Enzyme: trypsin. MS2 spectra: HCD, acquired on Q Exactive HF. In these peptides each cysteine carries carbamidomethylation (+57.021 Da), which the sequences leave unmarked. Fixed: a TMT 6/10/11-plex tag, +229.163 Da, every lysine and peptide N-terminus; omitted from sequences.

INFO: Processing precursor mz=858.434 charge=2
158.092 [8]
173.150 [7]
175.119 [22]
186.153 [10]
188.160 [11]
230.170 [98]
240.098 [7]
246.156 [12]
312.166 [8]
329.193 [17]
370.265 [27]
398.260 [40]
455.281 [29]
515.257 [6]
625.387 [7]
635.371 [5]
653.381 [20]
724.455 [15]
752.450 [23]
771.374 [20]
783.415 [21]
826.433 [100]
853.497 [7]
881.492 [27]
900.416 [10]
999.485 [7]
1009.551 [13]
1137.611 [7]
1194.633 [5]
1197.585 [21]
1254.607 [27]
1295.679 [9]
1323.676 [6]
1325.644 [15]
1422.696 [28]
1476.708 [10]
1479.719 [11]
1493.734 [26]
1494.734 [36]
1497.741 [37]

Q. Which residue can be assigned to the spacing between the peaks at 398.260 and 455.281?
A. Subtraction gives 57.021, which matches the residue mass of glycine (G) (57.021).

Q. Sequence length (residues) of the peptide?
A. Length: 14 residues.

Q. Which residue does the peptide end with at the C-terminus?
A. Arginine [R].

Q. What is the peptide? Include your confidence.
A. PAGPTVEQQGEM(+15.99)AR
Probability: 99%
Lower-ranked matches: none in contention

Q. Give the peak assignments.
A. 158.092 [y1-NH3], 175.119 [y1], 230.170 [intact tag], 246.156 [y2], 329.193 [y3-CH4SO], 370.265 [a2], 398.260 [b2], 455.281 [b3], 515.257 [y5-CH4SO], 625.387 [a5], 635.371 [b5-H2O], 653.381 [b5], 724.455 [a6], 752.450 [b6], 771.374 [y7-CH4SO], 826.433 [precursor-CH4SO 2+], 853.497 [a7], 881.492 [b7], 900.416 [y8-CH4SO], 999.485 [y9-CH4SO], 1009.551 [b8], 1137.611 [b9], 1194.633 [b10], 1197.585 [y11-CH4SO], 1254.607 [y12-CH4SO], 1295.679 [a11], 1323.676 [b11], 1325.644 [y13-CH4SO]

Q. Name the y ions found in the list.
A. y1 and y2.

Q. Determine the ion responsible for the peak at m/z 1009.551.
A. The peak at m/z 1009.551 is the ion b8, which here means the first 8 residues (PAGPTVEQ), charge 1+.

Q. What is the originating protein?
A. Delta-1-pyrroline-5-carboxylate synthase (ALDH18A1, P54886), residues 358 to 371.

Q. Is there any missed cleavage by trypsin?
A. No site was missed.